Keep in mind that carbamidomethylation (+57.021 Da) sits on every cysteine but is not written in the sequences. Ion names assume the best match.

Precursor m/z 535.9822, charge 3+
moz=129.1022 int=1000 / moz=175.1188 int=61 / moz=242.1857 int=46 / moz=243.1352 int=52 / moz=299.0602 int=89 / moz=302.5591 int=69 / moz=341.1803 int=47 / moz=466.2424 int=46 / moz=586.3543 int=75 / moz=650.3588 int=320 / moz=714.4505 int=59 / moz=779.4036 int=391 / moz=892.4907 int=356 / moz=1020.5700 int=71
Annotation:
- 175.1188: y1
- 242.1857: int. LK
- 243.1352: int. LE
- 466.2424: y3
- 586.3543: b6
- 650.3588: y5
- 714.4505: b7
- 779.4036: y6
- 892.4907: y7
- 1020.5700: y8
Candidate: KVSGTLKLELAQYR
How sure: 90%
Mass error: -0.1 ppm
Share of listed intensity explained: 55%
Bond coverage: 6 of 13

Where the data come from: The analysed material came from Microbacterium sp. Conditions of this sample: strain: Viu2A. The proteins had been digested by trypsin. Instrument of acquisition: Q Exactive HF.